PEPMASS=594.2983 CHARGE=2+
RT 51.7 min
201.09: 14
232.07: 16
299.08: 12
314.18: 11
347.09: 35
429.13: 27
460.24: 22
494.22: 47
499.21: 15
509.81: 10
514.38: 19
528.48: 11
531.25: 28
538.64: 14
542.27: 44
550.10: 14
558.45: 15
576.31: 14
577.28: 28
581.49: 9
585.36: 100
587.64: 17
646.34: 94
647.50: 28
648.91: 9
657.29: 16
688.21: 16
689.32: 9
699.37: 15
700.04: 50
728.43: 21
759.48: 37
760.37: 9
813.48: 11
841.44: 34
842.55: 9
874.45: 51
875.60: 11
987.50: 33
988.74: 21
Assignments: y2 at 232.07, y3 at 347.09, y4 at 460.24, y5 at 531.25, y6 at 646.34, y7 at 759.48, y8 at 874.45, y9 at 987.50, y9++ at 494.22, b2 at 201.09, b3 at 314.18, b4 at 429.13, b5 at 542.27, b6 at 657.29, b7 at 728.43, b8 at 841.44, p-H2O++ at 585.36, y6 isotope at 647.50, y7 isotope at 760.37, b8 isotope at 842.55, y8 isotope at 875.60
Candidate: AELDIDALN(deam)GR
ID confidence: near certain, 98%
Elemental formula: C49H82N14O20
Calculated monoisotopic mass: 1186.5830 Da
Bond coverage: 8 of 10
Observed mass: 1186.582 Da
Order not fixed by the main ion series: A1-E2, G10-R11

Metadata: The sample was obtained from Homo sapiens. Enzyme: trypsin. Fragmentation by CID; spectra measured on LTQ Orbitrap Velos. MS2 resolution: low (0.5 m/z tolerance).